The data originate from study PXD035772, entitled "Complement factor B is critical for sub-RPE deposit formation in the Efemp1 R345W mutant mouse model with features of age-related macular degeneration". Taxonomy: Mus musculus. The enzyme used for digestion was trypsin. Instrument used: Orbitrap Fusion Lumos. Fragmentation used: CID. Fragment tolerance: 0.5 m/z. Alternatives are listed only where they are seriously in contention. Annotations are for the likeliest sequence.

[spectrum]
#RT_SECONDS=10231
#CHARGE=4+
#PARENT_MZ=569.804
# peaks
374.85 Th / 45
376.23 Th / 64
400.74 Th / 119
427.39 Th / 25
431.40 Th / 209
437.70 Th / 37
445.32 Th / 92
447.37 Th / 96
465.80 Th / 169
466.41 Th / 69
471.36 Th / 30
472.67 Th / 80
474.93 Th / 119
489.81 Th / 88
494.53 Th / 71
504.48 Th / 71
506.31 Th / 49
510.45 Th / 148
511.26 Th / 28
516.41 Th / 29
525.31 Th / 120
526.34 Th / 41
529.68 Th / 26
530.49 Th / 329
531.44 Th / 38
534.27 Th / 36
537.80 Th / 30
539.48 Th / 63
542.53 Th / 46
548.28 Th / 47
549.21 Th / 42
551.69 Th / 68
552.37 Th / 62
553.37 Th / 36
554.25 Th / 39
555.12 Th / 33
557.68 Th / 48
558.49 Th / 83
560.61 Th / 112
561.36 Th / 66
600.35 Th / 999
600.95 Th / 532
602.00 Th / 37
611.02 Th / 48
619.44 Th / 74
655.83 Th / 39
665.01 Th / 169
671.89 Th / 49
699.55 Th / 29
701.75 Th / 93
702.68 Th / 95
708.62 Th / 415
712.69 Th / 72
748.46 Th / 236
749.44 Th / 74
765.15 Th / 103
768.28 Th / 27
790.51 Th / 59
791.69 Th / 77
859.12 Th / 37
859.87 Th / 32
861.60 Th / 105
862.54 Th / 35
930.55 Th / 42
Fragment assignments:
ion	m/z
y(8)+++	400.74
b(5)++	431.40
y(10)+++	472.67
b(6)++	474.93
b(2)	506.31
y(11)+++	510.45
b(7)-H2O++	530.49
y(8)++	600.35
b(3)	619.44
y(9)++	665.01
y(10)++	708.62
b(4)	748.46
b(4) M+1	749.44
y(11)++	765.15
b(5)	861.60
b(5) M+1	862.54
Call: [+229.1629]-FEIELSEPDVHGQW[+3.9949]K[+229.1629] (0.85)
Mods: a TMT 6/10/11-plex tag on the N-terminus, oxidation to kynurenine on W14 and a TMT 6/10/11-plex tag on K15; Explained intensity: 50%; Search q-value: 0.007; From protein: Titin (Ttn, A2ASS6); Location: 13559-13573; Neutral mass: 2275.187 Da; Order not shown by the fragments: F1-E2, P8-K15